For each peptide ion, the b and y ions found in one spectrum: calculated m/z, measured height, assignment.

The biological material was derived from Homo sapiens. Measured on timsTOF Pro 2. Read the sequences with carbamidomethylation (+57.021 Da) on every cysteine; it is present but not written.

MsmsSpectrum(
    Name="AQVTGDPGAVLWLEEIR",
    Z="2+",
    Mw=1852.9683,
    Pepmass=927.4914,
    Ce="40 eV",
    ions=[
    (299.171,0.801,"b3"),
    (400.219,0.521,"b4"),
    (417.246,0.247,"y3"),
    (457.241,0.411,"b5"),
    (546.288,0.384,"y4"),
    (572.267,1.000,"b6"),
    (659.372,0.158,"y5"),
    (797.379,0.370,"b9"),
    (845.452,0.685,"y6"),
    (896.447,0.473,"b10"),
    (958.536,0.370,"y7"),
    (1009.531,0.281,"b11"),
    (1057.604,0.288,"y8"),
    (1185.663,0.322,"y10"),
    (1195.611,0.322,"b12"),
    (1282.715,0.158,"y11"),
    (1397.742,0.089,"y12"),
    (1454.764,0.171,"y13"),
    (1555.812,0.253,"y14")
]
)

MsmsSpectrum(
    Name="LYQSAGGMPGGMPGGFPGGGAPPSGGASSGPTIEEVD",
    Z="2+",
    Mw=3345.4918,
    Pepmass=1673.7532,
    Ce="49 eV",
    ions=[
    (491.198,1.000,"y4"),
    (563.282,0.365,"b5"),
    (620.304,0.809,"b6"),
    (677.325,0.078,"b7"),
    (802.383,0.435,"y7"),
    (808.366,0.748,"b8"),
    (859.404,0.174,"y8"),
    (946.436,0.548,"y9"),
    (962.440,0.365,"b10"),
    (1019.461,0.557,"b11"),
    (1033.468,0.478,"y10"),
    (1150.502,0.565,"b12"),
    (1161.527,0.156,"y12"),
    (1499.686,0.478,"y16"),
    (1508.666,0.557,"b16"),
    (1570.723,0.417,"y17")
]
)

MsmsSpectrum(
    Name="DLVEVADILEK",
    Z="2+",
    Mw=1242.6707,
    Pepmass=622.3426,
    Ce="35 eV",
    ions=[
    (229.118,0.250,"b2"),
    (276.155,0.301,"y2"),
    (328.187,0.330,"b3"),
    (389.239,0.261,"y3"),
    (457.229,0.364,"b4"),
    (502.324,0.477,"y4"),
    (617.350,0.773,"y5"),
    (627.335,0.244,"b6"),
    (688.388,1.000,"y6"),
    (742.362,0.295,"b7"),
    (787.456,0.415,"y7"),
    (916.499,0.386,"y8"),
    (1015.567,0.460,"y9")
]
)

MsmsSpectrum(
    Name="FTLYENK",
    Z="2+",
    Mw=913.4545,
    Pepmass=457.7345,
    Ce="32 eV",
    ions=[
    (249.123,0.691,"b2"),
    (261.156,0.390,"y2"),
    (390.198,0.854,"y3"),
    (553.262,1.000,"y4"),
    (666.346,0.610,"y5"),
    (767.393,0.374,"y6"),
    (768.356,0.593,"b6")
]
)

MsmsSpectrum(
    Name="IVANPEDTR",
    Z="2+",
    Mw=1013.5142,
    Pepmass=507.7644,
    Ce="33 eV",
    ions=[
    (276.167,1.000,"y2"),
    (617.289,0.958,"y5"),
    (731.332,0.701,"y6"),
    (802.369,0.396,"y7"),
    (901.437,0.278,"y8")
]
)

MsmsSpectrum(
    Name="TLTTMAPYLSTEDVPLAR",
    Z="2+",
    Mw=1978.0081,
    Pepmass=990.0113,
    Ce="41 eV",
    ions=[
    (215.139,0.312,"b2"),
    (246.156,0.195,"y2"),
    (316.187,0.184,"b3"),
    (359.240,0.206,"y3"),
    (417.234,0.504,"b4"),
    (456.293,0.699,"y4"),
    (548.275,0.561,"b5"),
    (555.361,0.241,"y5"),
    (619.312,1.000,"b6"),
    (670.388,0.228,"y6"),
    (716.365,0.420,"b7"),
    (799.431,0.236,"y7"),
    (879.428,0.244,"b8"),
    (900.479,0.344,"y8"),
    (987.511,0.401,"y9"),
    (992.512,0.087,"b9"),
    (1079.544,0.119,"b10"),
    (1100.595,0.030,"y10"),
    (1180.592,0.154,"b11"),
    (1263.658,0.065,"y11"),
    (1309.634,0.057,"b12"),
    (1360.711,0.786,"y12"),
    (1424.661,0.173,"b13"),
    (1431.748,0.163,"y13"),
    (1523.730,0.095,"b14"),
    (1562.788,0.111,"y14"),
    (1663.836,0.073,"y15")
]
)